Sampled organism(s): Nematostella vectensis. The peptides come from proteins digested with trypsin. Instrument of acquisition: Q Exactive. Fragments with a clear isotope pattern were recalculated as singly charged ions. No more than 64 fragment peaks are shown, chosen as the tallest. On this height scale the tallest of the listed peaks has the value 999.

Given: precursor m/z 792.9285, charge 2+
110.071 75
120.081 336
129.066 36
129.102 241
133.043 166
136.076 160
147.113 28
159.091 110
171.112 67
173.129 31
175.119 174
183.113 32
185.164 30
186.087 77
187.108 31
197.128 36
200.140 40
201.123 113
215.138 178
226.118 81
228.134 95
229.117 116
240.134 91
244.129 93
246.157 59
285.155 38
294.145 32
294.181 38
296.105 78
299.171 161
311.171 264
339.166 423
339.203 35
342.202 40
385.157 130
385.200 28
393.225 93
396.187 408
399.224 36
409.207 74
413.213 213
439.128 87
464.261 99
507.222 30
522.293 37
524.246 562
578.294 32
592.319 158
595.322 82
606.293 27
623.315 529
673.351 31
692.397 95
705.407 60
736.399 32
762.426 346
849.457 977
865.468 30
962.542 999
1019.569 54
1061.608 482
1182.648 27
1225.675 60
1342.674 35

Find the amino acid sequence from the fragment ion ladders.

Precursor m/z 792.9285, charge 2+, neutral mass 1583.842 Da.

y ions, from the C-terminus, starting at water plus a proton (19.018):
y1 175.119: +156.101 = R
y2 246.157: +71.038 = A
y3 393.225: +147.068 = F
y4 464.261: +71.036 = A
y5 592.319: +128.058 = Q
y6 705.407: +113.088 = L/I
y7 762.426: +57.019 = G
y8 849.457: +87.031 = S
y9 962.542: +113.085 = L/I
y10 1061.608: +99.066 = V
What is left from the last y ion to MH+: 523.24 = unidentified residues

b ions, from the N-terminus, starting at a proton (1.007):
b 339.166: +338.159 = unidentified residues
b 396.187: +57.021 = G
b 524.246: +128.059 = Q
b 623.315: +99.069 = V
b 736.399: +113.084 = L/I

Together the steps give <gap 338.159>GQVLSGLQAFAR, with each open stretch written as its mass. Leu and Ile weigh the same, so both are written L.

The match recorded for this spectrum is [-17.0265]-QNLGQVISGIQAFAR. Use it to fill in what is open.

- [-17.0265]-QNL: calculated 338.159, observed 338.159
Peptide mass: 1583.842 Da (calculated).

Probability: 0.99
Peak identities:
  120.081 immonium F
  171.112 int(LG)
  173.129 int(IS-CO)
  175.119 y1
  183.113 int(IS-H2O)
  186.087 int(GQ)
  200.140 int(NL-CO)
  201.123 int(IS)
  228.134 int(NL)
  246.157 y2
  285.155 int(NLG)
  299.171 int(LGQ)
  311.171 a3
  339.166 b3
  393.225 y3
  396.187 b4
  413.213 int(NLGQ)
  464.261 y4
  507.222 b5-NH3
  524.246 b5
  592.319 y5
  595.322 a6
  606.293 b6-NH3
  623.315 b6
  705.407 y6
  736.399 b7
  762.426 y7
  849.457 y8
  962.542 y9
  1061.608 y10